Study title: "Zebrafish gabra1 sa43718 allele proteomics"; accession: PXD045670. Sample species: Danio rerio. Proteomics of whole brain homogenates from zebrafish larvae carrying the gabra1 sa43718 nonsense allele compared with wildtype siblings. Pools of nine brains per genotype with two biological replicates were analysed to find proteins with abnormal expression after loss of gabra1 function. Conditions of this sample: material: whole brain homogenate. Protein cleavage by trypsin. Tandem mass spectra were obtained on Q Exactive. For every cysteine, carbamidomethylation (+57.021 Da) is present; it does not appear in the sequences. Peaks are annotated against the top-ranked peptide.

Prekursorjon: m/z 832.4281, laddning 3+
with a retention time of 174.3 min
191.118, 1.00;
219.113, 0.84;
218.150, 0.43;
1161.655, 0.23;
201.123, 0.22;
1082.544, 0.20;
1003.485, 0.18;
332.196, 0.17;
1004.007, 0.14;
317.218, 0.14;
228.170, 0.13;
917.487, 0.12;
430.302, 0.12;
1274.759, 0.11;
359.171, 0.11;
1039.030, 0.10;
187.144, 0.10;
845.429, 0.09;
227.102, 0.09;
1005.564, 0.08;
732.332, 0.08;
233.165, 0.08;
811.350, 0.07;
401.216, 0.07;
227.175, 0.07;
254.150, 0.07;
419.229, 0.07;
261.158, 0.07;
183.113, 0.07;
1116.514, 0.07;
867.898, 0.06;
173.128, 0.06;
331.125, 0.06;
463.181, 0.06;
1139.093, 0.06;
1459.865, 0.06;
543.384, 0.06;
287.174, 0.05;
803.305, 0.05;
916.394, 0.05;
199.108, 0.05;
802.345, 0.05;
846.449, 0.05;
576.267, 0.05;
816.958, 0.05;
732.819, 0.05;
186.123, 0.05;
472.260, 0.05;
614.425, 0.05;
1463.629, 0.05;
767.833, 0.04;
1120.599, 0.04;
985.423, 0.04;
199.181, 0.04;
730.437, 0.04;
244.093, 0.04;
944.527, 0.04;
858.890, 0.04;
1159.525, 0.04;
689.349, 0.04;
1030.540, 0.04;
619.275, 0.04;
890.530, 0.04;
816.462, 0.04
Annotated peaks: 218.150 (y2 +KA), 317.218 (y3 +V), 430.302 (y4 +L), 543.384 (y5 +L), 614.425 (y6 +A), 890.530 (y8 +EF), 1005.564 (y9 +D), 1161.655 (y11 +GV), 1274.759 (y12 +I), 1459.865 (y14 +GK), 730.437 (y14 2+), 816.462 (y16 2+ +GD), 917.487 (y18 2+ +SD), 1039.030 (y21 2+ +AGD), 1082.544 (y22 2+ +S), 1139.093 (y23 2+ +L), 219.113 (b2 +AF), 332.196 (b3 +L), 419.229 (b4 +S), 867.898 (b18 2+), 201.123 (y2-NH3), 401.216 (b4-H2O), 472.260 (b5-H2O), 858.890 (b18-H2O 2+), 191.118 (a2), 186.123 (internal GK), 199.181 (internal LL-CO), 227.175 (internal LL), 228.170 (internal VK), 244.093 (internal AGD), 331.125 (internal SAGD), 463.181 (internal DEFA), 816.958 (y16 2+ isotope)
Top candidate: AFLSAGDSDGDGKIGVDEFALLVKA, high, 99%